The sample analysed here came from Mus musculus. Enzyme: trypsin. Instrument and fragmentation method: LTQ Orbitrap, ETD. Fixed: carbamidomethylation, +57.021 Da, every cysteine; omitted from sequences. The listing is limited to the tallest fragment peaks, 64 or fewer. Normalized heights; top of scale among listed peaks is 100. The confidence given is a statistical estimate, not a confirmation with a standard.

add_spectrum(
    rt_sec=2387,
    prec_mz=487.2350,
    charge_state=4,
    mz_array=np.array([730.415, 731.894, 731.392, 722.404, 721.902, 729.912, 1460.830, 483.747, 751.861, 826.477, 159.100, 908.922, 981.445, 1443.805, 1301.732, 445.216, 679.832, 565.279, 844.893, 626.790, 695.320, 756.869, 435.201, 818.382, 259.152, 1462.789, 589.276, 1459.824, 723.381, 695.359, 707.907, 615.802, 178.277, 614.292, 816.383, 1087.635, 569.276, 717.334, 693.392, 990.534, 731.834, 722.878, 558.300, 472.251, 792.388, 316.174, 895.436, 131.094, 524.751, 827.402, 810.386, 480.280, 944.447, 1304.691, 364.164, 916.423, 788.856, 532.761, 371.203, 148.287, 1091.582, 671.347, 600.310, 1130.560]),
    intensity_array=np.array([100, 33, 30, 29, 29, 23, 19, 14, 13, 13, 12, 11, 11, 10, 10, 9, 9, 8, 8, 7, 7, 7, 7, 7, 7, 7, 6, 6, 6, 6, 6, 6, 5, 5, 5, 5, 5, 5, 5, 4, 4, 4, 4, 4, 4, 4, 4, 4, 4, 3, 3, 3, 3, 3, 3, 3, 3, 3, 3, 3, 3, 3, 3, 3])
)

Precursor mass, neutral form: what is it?
1944.911 Da = 4 × (m/z − 1.00728).

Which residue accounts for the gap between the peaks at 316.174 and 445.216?
The gap equals 129.042 and corresponds to glutamate (E), which has a residue mass of 129.043.

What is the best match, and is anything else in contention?
1. VSCAGPQTYRDHLEGQK [99%]

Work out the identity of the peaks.
483.747: z8++, 751.861: c13++, 908.922: c16++, 981.445: c9+, 445.216: z4+, 679.832: z11++, 565.279: z9++, 844.893: c15++, 626.790: c11++, 695.320: c12++, 756.869: z13++, 435.201: c4+, 818.382: c8+, 259.152: z2+, 589.276: c6+, 695.359: z6+, 615.802: z10++, 816.383: c14++, 569.276: c10++, 717.334: c7+, 558.300: z5+, 792.388: z14++, 316.174: z3+, 131.094: z1+, 810.386: z7+, 364.164: c3+, 1130.560: z9+H+

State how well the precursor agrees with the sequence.
Computed m/z 487.2351, giving -0.2 ppm error.

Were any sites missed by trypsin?
1 missed: after R10.

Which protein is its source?
Zinc finger RNA binding protein 2 (Zfr2, E9Q5M4), residues 212 to 228.